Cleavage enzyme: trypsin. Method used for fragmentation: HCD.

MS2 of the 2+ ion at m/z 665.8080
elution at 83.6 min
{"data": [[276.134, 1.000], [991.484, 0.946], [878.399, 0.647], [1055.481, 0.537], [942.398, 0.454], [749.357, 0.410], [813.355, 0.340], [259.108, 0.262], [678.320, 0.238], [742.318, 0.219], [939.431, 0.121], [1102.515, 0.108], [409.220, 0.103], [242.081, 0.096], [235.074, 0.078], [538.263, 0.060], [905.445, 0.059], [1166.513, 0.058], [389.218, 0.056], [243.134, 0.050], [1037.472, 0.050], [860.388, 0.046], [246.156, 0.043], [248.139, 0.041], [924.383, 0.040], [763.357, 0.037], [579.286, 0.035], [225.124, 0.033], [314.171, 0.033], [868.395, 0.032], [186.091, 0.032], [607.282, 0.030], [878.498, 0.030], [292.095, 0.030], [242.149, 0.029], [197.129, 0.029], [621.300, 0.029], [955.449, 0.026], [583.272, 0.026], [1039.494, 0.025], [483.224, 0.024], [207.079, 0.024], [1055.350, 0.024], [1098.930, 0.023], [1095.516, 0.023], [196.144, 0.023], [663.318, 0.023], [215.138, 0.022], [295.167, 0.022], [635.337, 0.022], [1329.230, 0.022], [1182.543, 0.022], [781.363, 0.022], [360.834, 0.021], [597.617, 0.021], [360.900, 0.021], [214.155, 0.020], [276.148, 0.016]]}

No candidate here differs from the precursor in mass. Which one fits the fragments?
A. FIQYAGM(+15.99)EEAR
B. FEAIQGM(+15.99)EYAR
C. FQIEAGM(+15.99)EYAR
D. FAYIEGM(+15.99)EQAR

C, that is, FQIEAGM(+15.99)EYAR.

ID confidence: 0.99
Fragment annotation:
y(2): 246.156
y(3): 409.220
y(4): 538.263
y(6): 742.318
y(7): 813.355
y(8): 942.398
y(9): 1055.481
b(2): 276.134
b(3): 389.218
y(5)-CH4SO: 621.300
y(6)-CH4SO: 678.320
y(7)-CH4SO: 749.357
y(8)-CH4SO: 878.399
y(8)-H2O: 924.383
y(9)-CH4SO: 991.484
y(9)-H2O: 1037.472
y(10)-NH3: 1166.513
y(10)-H2O^2: 583.272
b(2)-NH3: 259.108
a(2): 248.139
internal QI-CO: 214.155
internal IE-CO: 215.138
internal IE-H2O: 225.124
internal QI: 242.149
internal IE: 243.134
internal IEA: 314.171